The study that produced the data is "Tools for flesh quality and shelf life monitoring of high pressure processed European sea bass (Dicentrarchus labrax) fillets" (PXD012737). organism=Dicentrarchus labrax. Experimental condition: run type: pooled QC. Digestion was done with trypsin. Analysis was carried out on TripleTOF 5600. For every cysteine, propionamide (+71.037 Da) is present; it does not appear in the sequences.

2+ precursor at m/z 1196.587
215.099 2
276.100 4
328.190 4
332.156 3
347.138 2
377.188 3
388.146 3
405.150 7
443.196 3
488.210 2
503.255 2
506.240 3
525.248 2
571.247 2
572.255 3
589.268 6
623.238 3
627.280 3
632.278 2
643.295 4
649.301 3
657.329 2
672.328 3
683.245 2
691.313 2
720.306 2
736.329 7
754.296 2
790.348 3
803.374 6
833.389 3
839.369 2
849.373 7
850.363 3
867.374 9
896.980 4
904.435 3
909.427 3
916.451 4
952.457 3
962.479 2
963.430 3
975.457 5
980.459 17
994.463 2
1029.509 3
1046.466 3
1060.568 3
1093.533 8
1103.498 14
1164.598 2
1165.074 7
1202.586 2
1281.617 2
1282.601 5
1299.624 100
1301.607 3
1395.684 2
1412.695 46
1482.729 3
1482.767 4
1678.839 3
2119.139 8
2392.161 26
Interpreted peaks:
506.240 y(4)
643.295 y(5) +H
975.457 y(8) +ANF
1046.466 y(9) +A
1103.498 y(10) +G
1202.586 y(11) +V
1299.624 y(12) +P
1412.695 y(13) +L
589.268 b(5)
736.329 b(6) +F
867.374 b(7) +M
980.459 b(8) +I
1093.533 b(9) +L
1281.617 y(12)-H2O
1282.601 y(12)-NH3
1395.684 y(13)-NH3
443.196 b(4)-NH3
571.247 b(5)-H2O
803.374 b(7)-CH4SO
849.373 b(7)-H2O
850.363 b(7)-NH3
963.430 b(8)-NH3
952.457 a(8)
2392.161 precursor
276.100 M[+15.9949]Q internal
347.138 AM[+15.9949]Q internal
Match: LAM[+15.9949]QEFMILPVGAANFHEAMR
How sure: 0.99
Chemical formula: C106H166N28O29S3 | Share of listed intensity explained: 71% | Cleavages seen: 11 of 20 | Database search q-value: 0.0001